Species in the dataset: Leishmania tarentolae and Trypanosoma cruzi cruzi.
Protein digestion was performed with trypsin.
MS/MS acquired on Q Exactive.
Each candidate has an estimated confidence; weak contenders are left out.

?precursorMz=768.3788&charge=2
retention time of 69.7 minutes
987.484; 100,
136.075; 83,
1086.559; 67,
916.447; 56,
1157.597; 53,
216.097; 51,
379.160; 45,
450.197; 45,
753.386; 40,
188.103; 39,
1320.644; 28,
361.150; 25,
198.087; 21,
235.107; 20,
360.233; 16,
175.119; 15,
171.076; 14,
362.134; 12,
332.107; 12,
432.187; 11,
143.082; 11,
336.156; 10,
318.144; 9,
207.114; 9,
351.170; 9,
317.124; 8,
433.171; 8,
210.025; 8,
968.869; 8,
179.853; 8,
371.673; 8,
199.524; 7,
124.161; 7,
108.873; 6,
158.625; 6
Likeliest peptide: NTYAVAYTYEGKR, almost certain, 99%
Modifications: none
Theoretical neutral mass: 1534.7416 Da
Error: +0.9 ppm
Explained intensity: 88%
Bonds covered: 8 of 12
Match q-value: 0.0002
Observed mass: 1534.743 Da
Order taken from the database: N1-T2, T8-E10, G11-K12
Ions assigned: 987.484 -> y8+ | 136.075 -> immonium Y | 1086.559 -> y9+ | 916.447 -> y7+ | 1157.597 -> y10+ | 216.097 -> b2+ | 379.160 -> b3+ | 450.197 -> b4+ | 753.386 -> y6+ | 188.103 -> a2+ | 1320.644 -> y11+ | 361.150 -> b3-H2O+ | 198.087 -> b2-H2O+ | 235.107 -> int. YA | 360.233 -> y3+ | 175.119 -> y1+ | 362.134 -> b3-NH3+ | 432.187 -> b4-H2O+ | 336.156 -> int. TYA | 318.144 -> int. TYA-H2O | 207.114 -> int. YA-CO | 351.170 -> a3+ | 433.171 -> b4-NH3+